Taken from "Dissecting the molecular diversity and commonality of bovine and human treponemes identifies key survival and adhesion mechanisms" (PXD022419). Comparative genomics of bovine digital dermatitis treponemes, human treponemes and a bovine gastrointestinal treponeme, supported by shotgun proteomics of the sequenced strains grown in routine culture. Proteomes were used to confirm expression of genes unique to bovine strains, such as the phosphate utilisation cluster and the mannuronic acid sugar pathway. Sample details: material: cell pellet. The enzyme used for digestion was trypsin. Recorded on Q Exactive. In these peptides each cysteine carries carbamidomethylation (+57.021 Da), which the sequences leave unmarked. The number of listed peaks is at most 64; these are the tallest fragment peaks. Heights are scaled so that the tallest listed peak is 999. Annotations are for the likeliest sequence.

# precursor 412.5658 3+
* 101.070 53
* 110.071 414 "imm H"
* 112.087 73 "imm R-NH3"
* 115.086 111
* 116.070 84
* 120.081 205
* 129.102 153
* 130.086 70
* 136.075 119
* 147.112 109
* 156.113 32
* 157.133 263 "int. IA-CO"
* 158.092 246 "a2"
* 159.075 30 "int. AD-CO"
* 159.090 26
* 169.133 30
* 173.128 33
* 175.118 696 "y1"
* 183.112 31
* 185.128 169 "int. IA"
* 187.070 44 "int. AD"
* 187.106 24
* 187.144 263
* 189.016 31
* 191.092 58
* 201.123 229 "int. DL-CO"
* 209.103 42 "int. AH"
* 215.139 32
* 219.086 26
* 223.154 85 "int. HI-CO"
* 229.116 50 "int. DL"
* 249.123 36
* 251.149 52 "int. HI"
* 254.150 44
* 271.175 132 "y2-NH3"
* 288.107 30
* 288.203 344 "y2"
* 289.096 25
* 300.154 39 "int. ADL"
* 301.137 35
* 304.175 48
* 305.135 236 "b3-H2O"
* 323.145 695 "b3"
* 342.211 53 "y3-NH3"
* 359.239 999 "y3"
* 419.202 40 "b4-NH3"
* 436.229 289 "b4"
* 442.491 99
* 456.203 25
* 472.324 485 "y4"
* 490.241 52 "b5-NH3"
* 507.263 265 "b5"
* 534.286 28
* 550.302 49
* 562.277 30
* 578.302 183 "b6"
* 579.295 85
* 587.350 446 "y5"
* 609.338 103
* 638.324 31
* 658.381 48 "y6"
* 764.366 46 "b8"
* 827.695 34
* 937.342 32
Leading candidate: NAHIAAADLALR, probability 99%
Modifications: none | Calculated monoisotopic mass: 1234.6782 Da | Precursor error: -2.1 ppm | Explained intensity: 75% | Bonds covered: 9 of 11 | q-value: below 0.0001 | Protein match: ArgE/DapE family peptidase (HMPREF9195_02074, A0AA87TE75) | Residues the ladder does not order: N1-H3